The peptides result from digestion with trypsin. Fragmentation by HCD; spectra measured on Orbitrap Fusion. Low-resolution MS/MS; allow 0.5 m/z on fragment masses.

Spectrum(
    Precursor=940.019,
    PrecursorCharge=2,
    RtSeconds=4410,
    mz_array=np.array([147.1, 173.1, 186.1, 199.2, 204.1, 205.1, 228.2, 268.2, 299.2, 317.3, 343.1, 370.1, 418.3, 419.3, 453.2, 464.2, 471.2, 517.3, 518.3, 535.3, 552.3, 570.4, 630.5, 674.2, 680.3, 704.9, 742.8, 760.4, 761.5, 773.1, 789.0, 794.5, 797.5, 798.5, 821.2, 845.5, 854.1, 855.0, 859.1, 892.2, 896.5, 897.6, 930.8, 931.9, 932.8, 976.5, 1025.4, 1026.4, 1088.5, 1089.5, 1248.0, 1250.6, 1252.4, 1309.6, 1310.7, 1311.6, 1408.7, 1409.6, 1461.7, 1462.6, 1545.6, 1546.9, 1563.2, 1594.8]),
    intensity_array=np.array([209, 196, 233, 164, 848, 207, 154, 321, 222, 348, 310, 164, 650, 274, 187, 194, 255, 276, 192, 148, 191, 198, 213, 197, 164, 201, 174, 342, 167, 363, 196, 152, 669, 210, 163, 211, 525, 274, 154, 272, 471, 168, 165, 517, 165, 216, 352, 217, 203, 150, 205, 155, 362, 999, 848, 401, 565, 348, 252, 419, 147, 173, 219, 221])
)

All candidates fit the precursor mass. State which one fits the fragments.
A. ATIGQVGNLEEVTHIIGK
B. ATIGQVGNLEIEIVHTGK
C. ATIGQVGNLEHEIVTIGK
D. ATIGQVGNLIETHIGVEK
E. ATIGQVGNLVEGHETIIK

Selected: C, ATIGQVGNLEHEIVTIGK. Matched b and y ions: 16 for A, 14 for B, 20 for C, 12 for D and 12 for E.

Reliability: very strong
Annotated peaks: 147.1 -> y1; 204.1 -> y2; 317.3 -> y3; 418.3 -> y4; 517.3 -> y5; 630.5 -> y6; 896.5 -> y8; 1025.4 -> y9; 1252.4 -> y11; 1309.6 -> y12; 1408.7 -> y13; 704.9 -> y13++; 797.5 -> y15++; 854.1 -> y16++; 173.1 -> b2; 343.1 -> b4; 471.2 -> b5; 570.4 -> b6; 1461.7 -> b14; 186.1 -> y2-H2O; 299.2 -> y3-H2O; 268.2 -> b3-H2O; 453.2 -> b5-H2O; 552.3 -> b6-H2O; 1545.6 -> b15-NH3; 930.8 -> prec-H2O++; 931.9 -> prec-NH3++; 897.6 -> y8 iso1; 1026.4 -> y9 iso1; 1310.7 -> y12 iso1; 1409.6 -> y13 iso1